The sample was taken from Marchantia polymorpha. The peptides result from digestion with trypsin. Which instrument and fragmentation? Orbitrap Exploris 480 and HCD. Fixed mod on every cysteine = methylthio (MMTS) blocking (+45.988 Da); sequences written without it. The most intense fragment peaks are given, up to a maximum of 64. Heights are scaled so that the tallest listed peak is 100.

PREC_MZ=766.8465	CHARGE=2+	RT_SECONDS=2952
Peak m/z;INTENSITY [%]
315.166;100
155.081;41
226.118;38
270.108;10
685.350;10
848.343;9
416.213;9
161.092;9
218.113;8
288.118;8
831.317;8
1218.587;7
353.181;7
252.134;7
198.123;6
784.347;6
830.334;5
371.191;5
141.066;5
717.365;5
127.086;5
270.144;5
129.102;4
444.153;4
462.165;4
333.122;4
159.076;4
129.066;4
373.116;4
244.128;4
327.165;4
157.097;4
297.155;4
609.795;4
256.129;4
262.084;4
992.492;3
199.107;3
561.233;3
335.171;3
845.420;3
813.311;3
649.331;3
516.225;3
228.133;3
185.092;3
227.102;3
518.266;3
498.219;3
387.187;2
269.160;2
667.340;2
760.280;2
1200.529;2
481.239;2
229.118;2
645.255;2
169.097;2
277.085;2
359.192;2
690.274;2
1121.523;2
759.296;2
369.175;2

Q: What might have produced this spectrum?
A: GTEVEM[+15.9949]NAPATTPGAA, probability 0.99

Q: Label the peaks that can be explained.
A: 127.086 [int(PG-CO)], 129.066 [int(GA)], 141.066 [b2-H2O], 155.081 [int(PG)], 159.076 [b2], 161.092 [y2], 169.097 [int(AP)], 199.107 [int(TP)], 218.113 [y3], 226.118 [int(PGA)], 229.118 [int(EV)], 252.134 [int(PAT-H2O)], 256.129 [int(TPG)], 262.084 [int(M[+15.9949]N)], 270.108 [b3-H2O], 270.144 [int(PAT)], 277.085 [int(EM[+15.9949])], 288.118 [b3], 297.155 [y4-H2O], 315.166 [y4], 327.165 [int(TPGA)], 333.122 [int(M[+15.9949]NA)], 359.192 [a4], 369.175 [b4-H2O], 371.191 [int(PATT)], 387.187 [b4], 416.213 [y5], 462.165 [int(EM[+15.9949]NA)], 498.219 [b5-H2O], 516.225 [b5], 645.255 [b6-H2O], 667.340 [y8-H2O], 685.350 [y8], 759.296 [b7-H2O], 760.280 [b7-NH3], 784.347 [b8-CH4SO], 830.334 [b8-H2O], 831.317 [b8-NH3], 848.343 [b8]

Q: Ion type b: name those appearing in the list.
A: b2, b3, b4, b5 and b8.

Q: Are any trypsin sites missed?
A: The peptide contains none.

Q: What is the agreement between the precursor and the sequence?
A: The calculated m/z comes out at 766.8485, for an error of -2.6 ppm.